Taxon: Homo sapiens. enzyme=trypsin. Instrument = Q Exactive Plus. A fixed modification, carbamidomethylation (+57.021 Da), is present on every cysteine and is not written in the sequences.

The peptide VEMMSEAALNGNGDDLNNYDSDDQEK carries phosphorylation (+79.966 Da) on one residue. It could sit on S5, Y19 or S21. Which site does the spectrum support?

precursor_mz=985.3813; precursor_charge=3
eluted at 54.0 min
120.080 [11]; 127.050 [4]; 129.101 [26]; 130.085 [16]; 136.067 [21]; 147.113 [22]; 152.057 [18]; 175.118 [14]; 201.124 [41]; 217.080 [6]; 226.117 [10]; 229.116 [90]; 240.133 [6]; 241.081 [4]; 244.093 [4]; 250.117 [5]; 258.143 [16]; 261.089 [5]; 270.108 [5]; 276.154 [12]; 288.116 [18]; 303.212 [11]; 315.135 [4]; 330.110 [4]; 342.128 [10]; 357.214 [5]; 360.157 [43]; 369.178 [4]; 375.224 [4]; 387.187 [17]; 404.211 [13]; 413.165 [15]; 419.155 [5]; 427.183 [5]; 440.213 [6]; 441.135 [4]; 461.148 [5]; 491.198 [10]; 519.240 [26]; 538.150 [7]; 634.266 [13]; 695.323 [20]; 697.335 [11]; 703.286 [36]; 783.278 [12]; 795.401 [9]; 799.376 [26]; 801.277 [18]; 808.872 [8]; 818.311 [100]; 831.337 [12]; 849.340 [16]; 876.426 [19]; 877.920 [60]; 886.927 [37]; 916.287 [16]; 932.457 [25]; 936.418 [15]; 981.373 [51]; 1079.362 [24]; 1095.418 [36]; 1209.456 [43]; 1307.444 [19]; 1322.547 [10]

Agreement with y6 at 801.277 and y7 at 916.287 is found for S21 but not for Y19. A fit to y6 at 801.277, y8 at 1079.362 and y10 at 1307.444 is obtained with S21 and not with S5. Result: site S21, VEMMSEAALNGNGDDLNNYDS(+79.97)DDQEK.

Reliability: 99%
Peak assignments:
m/z 147.113: y1
m/z 276.154: y2
m/z 404.211: y3
m/z 519.240: y4
m/z 634.266: y5
m/z 801.277: y6
m/z 916.287: y7
m/z 1079.362: y8
m/z 1307.444: y10
m/z 229.116: b2
m/z 360.157: b3
m/z 491.198: b4
m/z 849.340: b8
m/z 129.101: y1-H2O
m/z 130.085: y1-NH3
m/z 258.143: y2-H2O
m/z 387.187: y3-NH3
m/z 703.286: y6-H3PO4
m/z 818.311: y7-H3PO4
m/z 981.373: y8-H3PO4
m/z 1095.418: y9-H3PO4
m/z 1209.456: y10-H3PO4
m/z 1322.547: y11-H3PO4
m/z 831.337: b8-H2O
m/z 201.124: a2
m/z 217.080: int. SE
m/z 244.093: int. DQ
m/z 261.089: int. EM
m/z 270.108: int. SEA-H2O
m/z 288.116: int. SEA
m/z 419.155: int. MSEA